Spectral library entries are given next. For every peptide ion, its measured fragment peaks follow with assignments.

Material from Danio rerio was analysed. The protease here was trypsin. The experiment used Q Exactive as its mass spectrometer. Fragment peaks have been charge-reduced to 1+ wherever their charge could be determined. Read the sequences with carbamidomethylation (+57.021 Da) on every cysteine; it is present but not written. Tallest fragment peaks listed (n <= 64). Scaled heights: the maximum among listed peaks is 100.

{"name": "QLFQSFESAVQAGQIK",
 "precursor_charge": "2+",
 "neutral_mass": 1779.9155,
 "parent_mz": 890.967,
 "ms2": [
  {"mz": 101.071, "I": 26, "ann": "a1"},
  {"mz": 102.055, "I": 13, "ann": "E immonium"},
  {"mz": 110.071, "I": 12},
  {"mz": 120.081, "I": 100, "ann": "F immonium"},
  {"mz": 129.066, "I": 7, "ann": "int(AG)"},
  {"mz": 129.102, "I": 26, "ann": "y1-H2O"},
  {"mz": 130.086, "I": 12, "ann": "y1-NH3"},
  {"mz": 136.076, "I": 32},
  {"mz": 147.113, "I": 28, "ann": "y1"},
  {"mz": 159.091, "I": 8},
  {"mz": 165.102, "I": 16},
  {"mz": 169.097, "I": 9},
  {"mz": 169.134, "I": 12},
  {"mz": 171.113, "I": 6, "ann": "int(AV)"},
  {"mz": 173.129, "I": 6},
  {"mz": 175.119, "I": 6},
  {"mz": 183.149, "I": 6},
  {"mz": 186.087, "I": 6, "ann": "int(GQ)"},
  {"mz": 187.144, "I": 16},
  {"mz": 196.144, "I": 14},
  {"mz": 197.128, "I": 34},
  {"mz": 198.088, "I": 7, "ann": "int(QS-H2O)"},
  {"mz": 199.180, "I": 10},
  {"mz": 201.123, "I": 12},
  {"mz": 214.155, "I": 58, "ann": "a2"},
  {"mz": 215.139, "I": 19},
  {"mz": 216.098, "I": 9, "ann": "int(QS)"},
  {"mz": 224.139, "I": 20, "ann": "b2-H2O"},
  {"mz": 225.122, "I": 8, "ann": "b2-NH3"},
  {"mz": 226.118, "I": 6},
  {"mz": 242.150, "I": 44, "ann": "b2"},
  {"mz": 244.165, "I": 6},
  {"mz": 257.124, "I": 7, "ann": "int(QAG)"},
  {"mz": 258.145, "I": 6, "ann": "int(SAV)"},
  {"mz": 260.197, "I": 17, "ann": "y2"},
  {"mz": 276.133, "I": 32, "ann": "int(FQ)"},
  {"mz": 277.115, "I": 6},
  {"mz": 345.154, "I": 8, "ann": "int(FQS-H2O)"},
  {"mz": 363.167, "I": 6, "ann": "int(FQS)"},
  {"mz": 371.206, "I": 6, "ann": "b3-H2O"},
  {"mz": 372.191, "I": 16, "ann": "b3-NH3"},
  {"mz": 389.218, "I": 38, "ann": "b3"},
  {"mz": 445.276, "I": 26, "ann": "y4"},
  {"mz": 499.267, "I": 8, "ann": "b4-H2O"},
  {"mz": 500.253, "I": 6, "ann": "b4-NH3"},
  {"mz": 516.315, "I": 25, "ann": "y5"},
  {"mz": 569.277, "I": 10},
  {"mz": 587.284, "I": 10, "ann": "b5-NH3"},
  {"mz": 627.348, "I": 11, "ann": "y6-NH3"},
  {"mz": 644.372, "I": 26, "ann": "y6"},
  {"mz": 743.441, "I": 17, "ann": "y7"},
  {"mz": 814.485, "I": 13, "ann": "y8"},
  {"mz": 901.512, "I": 41, "ann": "y9"},
  {"mz": 1030.551, "I": 42, "ann": "y10"},
  {"mz": 1177.622, "I": 36, "ann": "y11"},
  {"mz": 1264.653, "I": 67, "ann": "y12"},
  {"mz": 1365.703, "I": 6},
  {"mz": 1375.688, "I": 11},
  {"mz": 1376.656, "I": 6, "ann": "b13-NH3"},
  {"mz": 1392.711, "I": 10, "ann": "y13"},
  {"mz": 1393.694, "I": 10},
  {"mz": 1539.777, "I": 24, "ann": "y14"},
  {"mz": 1762.913, "I": 43},
  {"mz": 1779.867, "I": 6}
]}
Confidence: firm, 99%

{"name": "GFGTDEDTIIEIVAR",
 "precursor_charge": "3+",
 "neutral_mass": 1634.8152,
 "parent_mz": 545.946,
 "ms2": [
  {"mz": 102.055, "I": 12, "ann": "E immonium"},
  {"mz": 110.072, "I": 7},
  {"mz": 116.070, "I": 3},
  {"mz": 120.081, "I": 56, "ann": "F immonium"},
  {"mz": 129.102, "I": 13},
  {"mz": 130.087, "I": 8},
  {"mz": 131.081, "I": 4, "ann": "int(GT-CO)"},
  {"mz": 136.076, "I": 17},
  {"mz": 143.118, "I": 4, "ann": "int(VA-CO)"},
  {"mz": 147.113, "I": 7},
  {"mz": 157.097, "I": 3},
  {"mz": 158.092, "I": 5, "ann": "y1-NH3"},
  {"mz": 159.076, "I": 4, "ann": "int(GT)"},
  {"mz": 159.091, "I": 6},
  {"mz": 171.112, "I": 5, "ann": "int(VA)"},
  {"mz": 173.093, "I": 4},
  {"mz": 173.128, "I": 5},
  {"mz": 175.119, "I": 34, "ann": "y1"},
  {"mz": 177.102, "I": 52, "ann": "a2"},
  {"mz": 185.165, "I": 7, "ann": "int(IV-CO)"},
  {"mz": 189.086, "I": 4, "ann": "int(TD-CO)"},
  {"mz": 197.128, "I": 6, "ann": "int(TI-H2O)"},
  {"mz": 199.181, "I": 4},
  {"mz": 201.087, "I": 4},
  {"mz": 201.123, "I": 6},
  {"mz": 204.135, "I": 9},
  {"mz": 205.097, "I": 16, "ann": "b2"},
  {"mz": 212.102, "I": 3},
  {"mz": 213.159, "I": 5, "ann": "int(IV)"},
  {"mz": 215.139, "I": 18, "ann": "int(TI)"},
  {"mz": 217.082, "I": 6, "ann": "int(TD)"},
  {"mz": 229.129, "I": 8, "ann": "y2-NH3"},
  {"mz": 234.123, "I": 4, "ann": "a3"},
  {"mz": 243.095, "I": 6},
  {"mz": 243.133, "I": 18, "ann": "int(IE)"},
  {"mz": 245.077, "I": 5, "ann": "int(DE)"},
  {"mz": 246.156, "I": 22, "ann": "y2"},
  {"mz": 256.093, "I": 5},
  {"mz": 271.024, "I": 11},
  {"mz": 311.121, "I": 7},
  {"mz": 324.191, "I": 3},
  {"mz": 328.198, "I": 4, "ann": "y3-NH3"},
  {"mz": 339.003, "I": 4},
  {"mz": 339.117, "I": 5},
  {"mz": 345.224, "I": 39, "ann": "y3"},
  {"mz": 346.122, "I": 3, "ann": "int(TDE)"},
  {"mz": 356.218, "I": 3, "ann": "int(IIE)"},
  {"mz": 360.102, "I": 3, "ann": "int(DED)"},
  {"mz": 443.142, "I": 3},
  {"mz": 458.308, "I": 64, "ann": "y4"},
  {"mz": 518.172, "I": 5},
  {"mz": 551.320, "I": 8},
  {"mz": 569.338, "I": 11, "ann": "y5-H2O"},
  {"mz": 587.351, "I": 100, "ann": "y5"},
  {"mz": 601.208, "I": 3},
  {"mz": 681.361, "I": 4},
  {"mz": 700.434, "I": 81, "ann": "y6"},
  {"mz": 704.246, "I": 5, "ann": "b7-H2O"},
  {"mz": 787.283, "I": 3},
  {"mz": 805.297, "I": 15, "ann": "b8-H2O"},
  {"mz": 813.514, "I": 8, "ann": "y7"},
  {"mz": 823.308, "I": 10, "ann": "b8"},
  {"mz": 914.559, "I": 5, "ann": "y8"},
  {"mz": 918.372, "I": 7}
]}
Confidence: firm, 99%

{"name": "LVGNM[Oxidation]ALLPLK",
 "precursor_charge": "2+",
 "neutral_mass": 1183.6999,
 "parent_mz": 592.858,
 "ms2": [
  {"mz": 101.072, "I": 7},
  {"mz": 102.055, "I": 5},
  {"mz": 110.071, "I": 9},
  {"mz": 120.081, "I": 45},
  {"mz": 129.102, "I": 22, "ann": "y1-H2O"},
  {"mz": 130.086, "I": 16, "ann": "y1-NH3"},
  {"mz": 136.076, "I": 12},
  {"mz": 141.102, "I": 3},
  {"mz": 143.118, "I": 3},
  {"mz": 147.113, "I": 32, "ann": "y1"},
  {"mz": 165.102, "I": 5},
  {"mz": 167.055, "I": 3},
  {"mz": 172.071, "I": 3, "ann": "int(GN)"},
  {"mz": 173.128, "I": 27},
  {"mz": 175.119, "I": 3},
  {"mz": 183.149, "I": 10, "ann": "int(LP-CO)"},
  {"mz": 185.165, "I": 100, "ann": "a2"},
  {"mz": 197.128, "I": 6},
  {"mz": 199.180, "I": 7, "ann": "int(LL-CO)"},
  {"mz": 201.087, "I": 3},
  {"mz": 201.123, "I": 24},
  {"mz": 211.144, "I": 10, "ann": "int(LP)"},
  {"mz": 213.160, "I": 29, "ann": "b2"},
  {"mz": 215.139, "I": 4},
  {"mz": 218.149, "I": 3},
  {"mz": 221.084, "I": 3},
  {"mz": 221.128, "I": 4},
  {"mz": 226.118, "I": 3},
  {"mz": 227.174, "I": 5, "ann": "int(LL)"},
  {"mz": 229.118, "I": 5},
  {"mz": 233.165, "I": 10},
  {"mz": 239.095, "I": 7},
  {"mz": 243.134, "I": 3},
  {"mz": 244.093, "I": 3},
  {"mz": 244.166, "I": 7},
  {"mz": 260.197, "I": 8, "ann": "y2"},
  {"mz": 276.134, "I": 4},
  {"mz": 285.010, "I": 11},
  {"mz": 299.062, "I": 9},
  {"mz": 302.081, "I": 3},
  {"mz": 319.106, "I": 3, "ann": "int(GNM[Oxidation])"},
  {"mz": 355.070, "I": 30},
  {"mz": 357.249, "I": 73, "ann": "y3"},
  {"mz": 390.143, "I": 4, "ann": "int(GNM[Oxidation]A)"},
  {"mz": 470.333, "I": 17, "ann": "y4"},
  {"mz": 486.203, "I": 5},
  {"mz": 503.225, "I": 6},
  {"mz": 536.312, "I": 4, "ann": "y10++"},
  {"mz": 583.416, "I": 9, "ann": "y5"},
  {"mz": 585.275, "I": 3, "ann": "b6-NH3"},
  {"mz": 599.284, "I": 5},
  {"mz": 614.349, "I": 4},
  {"mz": 616.315, "I": 3},
  {"mz": 654.453, "I": 13, "ann": "y6"},
  {"mz": 682.339, "I": 3},
  {"mz": 698.350, "I": 4, "ann": "b7-NH3"},
  {"mz": 720.367, "I": 3},
  {"mz": 801.482, "I": 6, "ann": "y7"},
  {"mz": 891.529, "I": 5},
  {"mz": 908.556, "I": 40, "ann": "y9-CH4SO"},
  {"mz": 955.522, "I": 3, "ann": "y9-NH3"},
  {"mz": 970.971, "I": 4},
  {"mz": 972.556, "I": 41, "ann": "y9"},
  {"mz": 1015.517, "I": 5}
]}
Confidence: firm, 99%